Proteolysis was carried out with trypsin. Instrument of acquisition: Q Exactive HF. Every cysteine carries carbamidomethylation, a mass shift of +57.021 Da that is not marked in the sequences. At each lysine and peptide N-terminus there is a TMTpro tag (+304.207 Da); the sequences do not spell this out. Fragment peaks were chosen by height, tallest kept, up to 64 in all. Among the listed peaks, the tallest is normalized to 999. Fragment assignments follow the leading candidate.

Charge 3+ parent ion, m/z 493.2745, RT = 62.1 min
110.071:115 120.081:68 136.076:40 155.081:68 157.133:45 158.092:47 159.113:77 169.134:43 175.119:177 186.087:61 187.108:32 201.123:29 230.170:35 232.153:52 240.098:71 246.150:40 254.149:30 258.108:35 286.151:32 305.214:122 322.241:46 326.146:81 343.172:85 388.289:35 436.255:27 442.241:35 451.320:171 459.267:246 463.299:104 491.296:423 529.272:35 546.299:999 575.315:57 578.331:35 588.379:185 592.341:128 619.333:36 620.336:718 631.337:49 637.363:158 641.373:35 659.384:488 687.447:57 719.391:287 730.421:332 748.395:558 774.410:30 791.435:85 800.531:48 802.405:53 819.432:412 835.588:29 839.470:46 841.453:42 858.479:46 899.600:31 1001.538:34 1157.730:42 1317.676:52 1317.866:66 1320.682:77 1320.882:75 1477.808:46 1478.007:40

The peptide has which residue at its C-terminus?
Arginine, i.e. R.

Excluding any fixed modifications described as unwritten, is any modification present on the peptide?
Modifications to report: none.

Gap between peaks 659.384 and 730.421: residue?
Delta = 71.037; match: alanine (A) (residue mass 71.037).

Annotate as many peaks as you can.
y1 = 175.119, y4 = 459.267, y5 = 546.299, y6 = 659.384, y7 = 730.421, y8 = 858.479, b1 = 491.296, b2 = 620.336, b3 = 748.395, b4 = 819.432, y1-NH3 = 158.092, y2-NH3 = 286.151, y3-NH3 = 343.172, y4-NH3 = 442.241, y5-NH3 = 529.272, y6-H2O = 641.373, y8-NH3 = 841.453, b4-NH3 = 802.405, b6-H2O = 1001.538, a1 = 463.299, a2 = 592.341, a4 = 791.435, parent = 1477.808, internal SV-CO = 159.113, internal GQ = 186.087, internal SV = 187.108, internal LS = 201.123, internal EQ-H2O = 240.098, internal EQ = 258.108, whole tag = 305.214

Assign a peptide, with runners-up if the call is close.
WEQALSVGQR
How sure: 0.99